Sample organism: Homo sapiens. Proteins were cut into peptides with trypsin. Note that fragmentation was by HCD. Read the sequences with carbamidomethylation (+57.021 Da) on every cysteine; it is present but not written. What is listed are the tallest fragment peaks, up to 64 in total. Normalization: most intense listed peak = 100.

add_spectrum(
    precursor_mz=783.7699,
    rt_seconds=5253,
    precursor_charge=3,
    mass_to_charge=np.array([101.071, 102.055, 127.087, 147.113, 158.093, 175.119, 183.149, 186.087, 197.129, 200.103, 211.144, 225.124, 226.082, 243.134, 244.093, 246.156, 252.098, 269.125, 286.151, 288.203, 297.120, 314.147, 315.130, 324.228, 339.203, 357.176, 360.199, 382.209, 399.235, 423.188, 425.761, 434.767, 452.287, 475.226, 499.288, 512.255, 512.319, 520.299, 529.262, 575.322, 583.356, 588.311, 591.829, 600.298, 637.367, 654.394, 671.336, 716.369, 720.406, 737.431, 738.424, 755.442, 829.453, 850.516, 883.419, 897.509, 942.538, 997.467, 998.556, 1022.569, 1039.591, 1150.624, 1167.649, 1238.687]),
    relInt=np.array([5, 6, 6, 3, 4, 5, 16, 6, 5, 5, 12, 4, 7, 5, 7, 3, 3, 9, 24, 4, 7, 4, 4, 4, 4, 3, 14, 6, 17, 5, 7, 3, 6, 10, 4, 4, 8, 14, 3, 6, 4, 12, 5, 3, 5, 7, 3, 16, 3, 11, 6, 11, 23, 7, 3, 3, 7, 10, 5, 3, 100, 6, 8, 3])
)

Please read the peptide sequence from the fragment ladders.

The precursor, m/z 783.7699 with charge state 3+, has neutral mass 2348.288 Da.

The y ladder begins at 19.018 (water plus a proton) and is read from the C-terminus:
y1 175.119: +156.101 = R
y2 246.156: +71.037 = A
y3 360.199: +114.043 = N
y4 475.226: +115.027 = D
y5 588.311: +113.085 = L/I
y6 716.369: +128.058 = Q
y7 829.453: +113.084 = L/I
y8 942.538: +113.085 = L/I
y9 1039.591: +97.053 = P
y10 1167.649: +128.058 = Q
y11 1238.687: +71.038 = A
Spacing between the final y ion and MH+: 1110.61 = residues left unassigned

b series, read from the N-terminus, beginning at a proton (1.007):
b2 286.151: +285.144 = a gap, perhaps E + R, or V + W
b3 399.235: +113.084 = L/I
b4 512.319: +113.084 = L/I
b5 583.356: +71.037 = A
b6 654.394: +71.038 = A
b7 755.442: +101.048 = T

The complement of y 1238.687 lies 356.17 from b 755.442: residues left unassigned

Together the steps give <gap 285.144>LLAAT<gap 356.17>AQPLLQLDNAR, with each open stretch written as its mass. Read L as L or I.

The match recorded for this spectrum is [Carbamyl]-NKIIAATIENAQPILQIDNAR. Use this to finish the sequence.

285.144: [Carbamyl]-NK, 285.144 by calculation
356.17: IEN, 356.170 by calculation
Whole peptide: calculated 2348.281 Da, measured 2348.288.

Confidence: confident, 99%
Labelled peaks: y1 175.12, y2 246.16, y3 360.20, y4 475.23, y5 588.31, y6 716.37, y7 829.45, y8 942.54, y9 1039.59, y9++ 520.30, y10 1167.65, y11 1238.69, b2 286.15, b3 399.24, b4 512.32, b5 583.36, b6 654.39, b7 755.44, b8++ 434.77, b9++ 499.29, b11++ 591.83, y1-NH3 158.09, y9-NH3 1022.57, y10-NH3 1150.62, y10-H2O++ 575.32, b2-NH3 269.13, b3-NH3 382.21, b6-NH3 637.37, b7-H2O 737.43, b8-H2O 850.52, b8-H2O++ 425.76, int PI-CO 183.15, int NA 186.09, int AQ 200.10, int PI 211.14, int IE-H2O 225.12, int EN-H2O 226.08, int IE 243.13, int EN 244.09, int ENA-H2O 297.12, int NAQ 314.15, int ENA 315.13, int PIL 324.23, int QPI 339.20, int IEN 357.18, int QPIL 452.29, imm. Q 101.07, imm. E 102.06